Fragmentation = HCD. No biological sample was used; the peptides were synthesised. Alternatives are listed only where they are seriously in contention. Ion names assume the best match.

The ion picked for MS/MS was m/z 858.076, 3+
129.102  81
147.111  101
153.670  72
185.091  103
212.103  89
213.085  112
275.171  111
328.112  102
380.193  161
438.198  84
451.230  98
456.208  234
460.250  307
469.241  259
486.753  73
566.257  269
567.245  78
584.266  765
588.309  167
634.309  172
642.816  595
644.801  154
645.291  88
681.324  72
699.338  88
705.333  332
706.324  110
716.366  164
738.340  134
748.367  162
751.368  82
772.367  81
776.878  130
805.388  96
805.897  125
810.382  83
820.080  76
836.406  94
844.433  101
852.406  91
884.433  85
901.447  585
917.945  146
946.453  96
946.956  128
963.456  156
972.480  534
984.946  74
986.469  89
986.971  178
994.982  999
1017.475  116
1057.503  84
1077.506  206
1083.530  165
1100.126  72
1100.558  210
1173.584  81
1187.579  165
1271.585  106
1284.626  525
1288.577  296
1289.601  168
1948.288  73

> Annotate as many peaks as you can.
129.102 y1-H2O
147.111 y1
185.091 a2
212.103 int. PN
213.085 b2
275.171 y2
328.112 b3
380.193 int. QPGP
438.198 b4-H2O
451.230 y8²⁺
456.208 b4
460.250 y4
469.241 int. PDKQ
486.753 y9²⁺
566.257 b5-H2O
567.245 b5-NH3
584.266 b5
588.309 y5
634.309 y12-NH3²⁺
642.816 y12²⁺
644.801 b13²⁺
681.324 b6
699.338 y6-NH3
716.366 y6
738.340 b7
748.367 y14²⁺
776.878 y15²⁺
805.388 y16²⁺
836.406 b17²⁺
844.433 y7
852.406 prec-NH3³⁺
884.433 y8-NH3
901.447 y8
917.945 y18²⁺
946.453 y19²⁺
946.956 y19²⁺ M+1
963.456 b9
972.480 y9
986.469 y20-NH3²⁺
986.971 y20-NH3²⁺ M+1
994.982 y20²⁺
1077.506 b11
1083.530 y10-NH3
1100.558 y10
1187.579 y11
1271.585 b13-NH3
1284.626 y12
1288.577 b13

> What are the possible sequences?
* DPDKQPGPQGGPNPSQAGQQQGQQK	secure

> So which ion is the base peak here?
The annotation at m/z 994.982 is y20²⁺, which stands for the last 20 residues (PGPQGGPNPSQAGQQQGQQK), charge 2+.